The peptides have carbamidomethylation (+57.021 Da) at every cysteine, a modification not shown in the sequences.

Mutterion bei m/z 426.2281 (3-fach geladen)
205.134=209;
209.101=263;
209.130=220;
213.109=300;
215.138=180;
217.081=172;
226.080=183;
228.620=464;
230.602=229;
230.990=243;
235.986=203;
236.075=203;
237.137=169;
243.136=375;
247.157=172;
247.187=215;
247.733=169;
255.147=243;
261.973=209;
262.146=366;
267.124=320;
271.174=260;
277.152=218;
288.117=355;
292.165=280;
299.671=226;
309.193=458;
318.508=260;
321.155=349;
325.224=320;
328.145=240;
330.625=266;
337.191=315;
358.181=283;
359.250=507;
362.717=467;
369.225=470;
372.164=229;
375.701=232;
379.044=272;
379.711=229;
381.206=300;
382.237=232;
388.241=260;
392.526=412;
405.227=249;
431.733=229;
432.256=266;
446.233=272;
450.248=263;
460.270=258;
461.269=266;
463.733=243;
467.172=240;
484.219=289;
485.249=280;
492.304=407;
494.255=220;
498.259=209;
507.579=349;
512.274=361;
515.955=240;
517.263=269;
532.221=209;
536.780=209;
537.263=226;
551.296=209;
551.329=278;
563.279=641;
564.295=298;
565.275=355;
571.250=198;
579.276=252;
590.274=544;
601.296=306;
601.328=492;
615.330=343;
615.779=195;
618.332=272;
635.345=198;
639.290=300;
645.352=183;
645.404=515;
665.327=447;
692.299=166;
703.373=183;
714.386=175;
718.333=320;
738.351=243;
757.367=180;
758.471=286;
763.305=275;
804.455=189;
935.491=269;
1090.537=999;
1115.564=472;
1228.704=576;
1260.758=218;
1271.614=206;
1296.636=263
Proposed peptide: KPSSYVM[+15.9949]VPRP, 80%
Fragment matches: 369.225 = y3, 615.330 = y5, 714.386 = y6, 563.279 = b5, 255.147 = y2-NH3, 551.329 = y5-CH4SO, 517.263 = y9-H2O++, 209.130 = b2-NH3, 494.255 = b9-H2O++

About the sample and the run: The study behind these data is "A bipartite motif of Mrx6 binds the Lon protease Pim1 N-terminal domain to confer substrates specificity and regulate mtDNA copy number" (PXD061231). Organism of origin: Saccharomyces cerevisiae. The sample: material: mitochondria. The digest was prepared with trypsin. Tandem mass spectra were obtained on impact II. The peak lists were processed by MaxQuant, which moves fragments of known charge to their 1+ m/z.